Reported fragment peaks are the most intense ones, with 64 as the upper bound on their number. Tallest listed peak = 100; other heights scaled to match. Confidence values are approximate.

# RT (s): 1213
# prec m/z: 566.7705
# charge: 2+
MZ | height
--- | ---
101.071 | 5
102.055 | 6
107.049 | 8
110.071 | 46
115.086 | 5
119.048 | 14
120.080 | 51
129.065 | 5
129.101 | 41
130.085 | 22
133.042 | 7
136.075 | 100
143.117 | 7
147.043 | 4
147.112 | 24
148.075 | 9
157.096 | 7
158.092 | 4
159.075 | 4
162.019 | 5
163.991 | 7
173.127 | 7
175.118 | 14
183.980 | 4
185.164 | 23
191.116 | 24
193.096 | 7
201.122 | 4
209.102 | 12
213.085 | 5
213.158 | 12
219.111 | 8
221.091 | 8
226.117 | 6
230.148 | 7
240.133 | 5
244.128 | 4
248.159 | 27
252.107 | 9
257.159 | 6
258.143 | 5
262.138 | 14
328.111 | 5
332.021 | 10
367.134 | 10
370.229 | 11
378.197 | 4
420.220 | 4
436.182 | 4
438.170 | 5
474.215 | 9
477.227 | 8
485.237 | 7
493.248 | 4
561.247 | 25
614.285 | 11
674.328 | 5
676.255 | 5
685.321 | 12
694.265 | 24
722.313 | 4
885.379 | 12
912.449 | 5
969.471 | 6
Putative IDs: {"YGGGLAHNDTK": "99%"}
PTMs: none
Observed mass: 1131.526 Da
Fragment annotation: 136.075 Imm-Y, 110.071 Imm-H, 129.101 y1-H2O, 248.159 y2, 147.112 y1, 130.085 y1-NH3, 885.379 b9, 685.321 y6, 614.285 y5, 367.134 internal HND, 221.091 b2, 477.227 y4, 230.148 y2-H2O, 485.237 y10++, 193.096 a2, 969.471 y10, 912.449 y9, 438.170 internal AHND

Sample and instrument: The sample was sourced from Brugia malayi. Experimental condition: material: microfilariae; time: microfilariae; treatment: PNGase F deglycosylation in 18O water; extract: total tryptic peptides (no enrichment). Proteolysis was carried out with trypsin. The fragmentation method was HCD, and the measurements were made on Q Exactive.